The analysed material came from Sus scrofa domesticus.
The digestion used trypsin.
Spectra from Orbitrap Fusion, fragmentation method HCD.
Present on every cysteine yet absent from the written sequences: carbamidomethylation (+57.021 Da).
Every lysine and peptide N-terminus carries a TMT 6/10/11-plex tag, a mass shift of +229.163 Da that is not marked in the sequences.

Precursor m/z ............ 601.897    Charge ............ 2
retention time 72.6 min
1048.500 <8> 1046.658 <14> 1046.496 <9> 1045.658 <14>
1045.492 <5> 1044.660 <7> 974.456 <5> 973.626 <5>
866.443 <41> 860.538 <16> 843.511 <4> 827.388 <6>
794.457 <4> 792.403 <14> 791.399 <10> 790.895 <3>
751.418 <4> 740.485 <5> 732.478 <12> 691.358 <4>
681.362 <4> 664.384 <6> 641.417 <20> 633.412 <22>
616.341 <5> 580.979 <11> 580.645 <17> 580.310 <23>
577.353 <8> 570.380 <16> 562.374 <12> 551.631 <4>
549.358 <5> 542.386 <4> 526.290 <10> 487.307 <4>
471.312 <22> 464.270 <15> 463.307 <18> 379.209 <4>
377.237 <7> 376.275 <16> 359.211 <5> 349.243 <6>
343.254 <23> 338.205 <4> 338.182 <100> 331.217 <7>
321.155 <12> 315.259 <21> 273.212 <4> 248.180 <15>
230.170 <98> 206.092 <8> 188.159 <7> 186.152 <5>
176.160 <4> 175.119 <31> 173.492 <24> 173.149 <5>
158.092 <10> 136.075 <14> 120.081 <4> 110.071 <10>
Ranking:
#1 IQVAVSK | confident, 99%
PTMs: only the fixed ones; Bonds covered: 6 of 6; Neutral mass: 1201.779 Da; Order not shown by the fragments: none
Fragment matches:
1048.500 <8>(n/a) 1046.658 <14>(n/a) 1046.496 <9>(n/a) 1045.658 <14>(n/a)
1045.492 <5>(n/a) 1044.660 <7>(n/a) 974.456 <5>(n/a) 973.626 <5>(n/a)
866.443 <41>(n/a) 860.538 <16>(y6+) 843.511 <4>(y6-NH3+) 827.388 <6>(n/a)
794.457 <4>(n/a) 792.403 <14>(n/a) 791.399 <10>(n/a) 790.895 <3>(n/a)
751.418 <4>(n/a) 740.485 <5>(b5+) 732.478 <12>(y5+) 691.358 <4>(n/a)
681.362 <4>(n/a) 664.384 <6>(n/a) 641.417 <20>(b4+) 633.412 <22>(y4+)
616.341 <5>(n/a) 580.979 <11>(n/a) 580.645 <17>(n/a) 580.310 <23>(n/a)
577.353 <8>(n/a) 570.380 <16>(b3+) 562.374 <12>(y3+) 551.631 <4>(n/a)
549.358 <5>(n/a) 542.386 <4>(a3+) 526.290 <10>(n/a) 487.307 <4>(n/a)
471.312 <22>(b2+) 464.270 <15>(n/a) 463.307 <18>(y2+) 379.209 <4>(n/a)
377.237 <7>(n/a) 376.275 <16>(y1+) 359.211 <5>(n/a) 349.243 <6>(n/a)
343.254 <23>(b1+) 338.205 <4>(n/a) 338.182 <100>(n/a) 331.217 <7>(n/a)
321.155 <12>(n/a) 315.259 <21>(a1+) 273.212 <4>(n/a) 248.180 <15>(n/a)
230.170 <98>(whole tag) 206.092 <8>(n/a) 188.159 <7>(n/a) 186.152 <5>(n/a)
176.160 <4>(n/a) 175.119 <31>(n/a) 173.492 <24>(n/a) 173.149 <5>(n/a)
158.092 <10>(n/a) 136.075 <14>(n/a) 120.081 <4>(n/a) 110.071 <10>(n/a)
Further peaks fit a co-eluting peptide: FSISSDYR (2+, m/z 602.31): y1+ 175.119, y2+ 338.182, b2+ 464.270, b3+ 577.353, b4+ 664.384, b5+ 751.418, y7+ 827.388, b6+ 866.443